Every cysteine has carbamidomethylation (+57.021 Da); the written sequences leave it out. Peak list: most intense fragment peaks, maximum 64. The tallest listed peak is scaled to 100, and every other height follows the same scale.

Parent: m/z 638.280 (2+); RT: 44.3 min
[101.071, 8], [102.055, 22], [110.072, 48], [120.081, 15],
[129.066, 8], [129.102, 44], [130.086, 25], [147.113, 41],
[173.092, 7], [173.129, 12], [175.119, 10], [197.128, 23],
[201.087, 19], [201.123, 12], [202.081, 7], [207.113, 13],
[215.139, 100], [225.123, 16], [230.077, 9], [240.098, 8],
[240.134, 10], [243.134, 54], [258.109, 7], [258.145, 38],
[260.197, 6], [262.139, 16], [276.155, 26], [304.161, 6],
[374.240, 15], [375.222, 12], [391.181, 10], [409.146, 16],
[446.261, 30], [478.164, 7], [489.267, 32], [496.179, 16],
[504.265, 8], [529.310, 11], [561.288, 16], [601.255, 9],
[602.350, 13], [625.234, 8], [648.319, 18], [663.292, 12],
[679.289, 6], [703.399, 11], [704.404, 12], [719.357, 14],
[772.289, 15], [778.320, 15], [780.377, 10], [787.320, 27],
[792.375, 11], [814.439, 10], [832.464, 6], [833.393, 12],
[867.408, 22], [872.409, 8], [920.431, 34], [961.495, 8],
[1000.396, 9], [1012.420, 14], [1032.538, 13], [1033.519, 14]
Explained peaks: [(101.071, "immonium Q"), (102.055, "immonium E"), (110.072, "immonium H"), (120.081, "immonium F"), (129.102, "y1-H2O"), (130.086, "y1-NH3"), (147.113, "y1"), (258.145, "y2-H2O"), (276.155, "y2"), (391.181, "y3"), (409.146, "b3"), (478.164, "b4-H2O"), (496.179, "b4"), (504.265, "y4"), (625.234, "b5-H2O"), (772.289, "b6"), (780.377, "y6"), (867.408, "y7"), (1000.396, "b8")]
Top hit: [Formyl]-DQHSFELDEK
Assignment confidence: strong, 85%
Other contenders: none of these (very weak, 15%)
Elemental formula: C54H78N14O22 | Bond coverage: 6 of 9 | Protein match: Atlastin-3 (ATL3, Q6DD88) | Protein positions: 35-44 | Neutral mass: 1274.545 Da | Residues whose order the peaks leave open: D1-H3, F5-E6

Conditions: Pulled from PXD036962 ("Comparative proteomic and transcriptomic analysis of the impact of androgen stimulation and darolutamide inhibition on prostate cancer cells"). Origin (species): Homo sapiens. Sample conditions: strain: VCaP; material: prostate cancer cell line. The peptides result from digestion with trypsin. Peptides were fragmented with HCD and the spectra were recorded on Q Exactive Plus.